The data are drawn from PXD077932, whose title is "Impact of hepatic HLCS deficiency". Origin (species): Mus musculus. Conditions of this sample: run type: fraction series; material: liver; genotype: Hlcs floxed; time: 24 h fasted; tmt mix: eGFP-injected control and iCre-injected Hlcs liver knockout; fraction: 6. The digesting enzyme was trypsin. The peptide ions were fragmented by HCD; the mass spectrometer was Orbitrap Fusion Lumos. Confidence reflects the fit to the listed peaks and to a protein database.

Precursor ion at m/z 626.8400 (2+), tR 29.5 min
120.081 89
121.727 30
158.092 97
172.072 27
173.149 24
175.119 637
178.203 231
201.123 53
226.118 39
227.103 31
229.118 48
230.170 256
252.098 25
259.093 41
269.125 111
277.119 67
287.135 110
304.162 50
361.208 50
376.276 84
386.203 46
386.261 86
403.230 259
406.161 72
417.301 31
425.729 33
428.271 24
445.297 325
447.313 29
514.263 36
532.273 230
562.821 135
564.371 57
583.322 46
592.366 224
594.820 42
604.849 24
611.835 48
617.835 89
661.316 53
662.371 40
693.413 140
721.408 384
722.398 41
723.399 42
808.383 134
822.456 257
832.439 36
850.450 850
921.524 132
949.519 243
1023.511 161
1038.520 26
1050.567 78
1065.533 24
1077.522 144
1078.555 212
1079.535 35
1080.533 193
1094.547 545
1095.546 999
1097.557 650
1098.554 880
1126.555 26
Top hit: SK[+229.1629]FEEVER, 0.99
Elemental formula: C52[13C]4H90N13[15N]O18
Cleavages seen: 7 of 7
Protein match: Glucosidase 2 subunit beta (Prkcsh, O08795)
Position in protein: 368-375
Residues whose order the peaks leave open: none
Fragment annotation:
175.119  y1+ +R
304.162  y2+ +E
403.230  y3+ +V
532.273  y4+ +E
661.316  y5+ +E
808.383  y6+ +F
583.322  y7++ +K[+229.1629]
445.297  b2+ +SK[+229.1629]
592.366  b3+ +F
721.408  b4+ +E
361.208  b4++
850.450  b5+ +E
425.729  b5++
949.519  b6+ +V
1078.555  b7+ +E
158.092  y1-NH3+
287.135  y2-NH3+
386.203  y3-NH3+
514.263  y4-H2O+
428.271  b2-NH3+
832.439  b5-H2O+
417.301  a2+
564.371  a3+
693.413  a4+
822.456  a5+
921.524  a6+
1050.567  a7+
617.835  precursor-H2O++
201.123  EV-CO internal
229.118  EV internal
259.093  EE internal
277.119  FE internal
406.161  FEE internal
120.081  immonium F
230.170  whole tag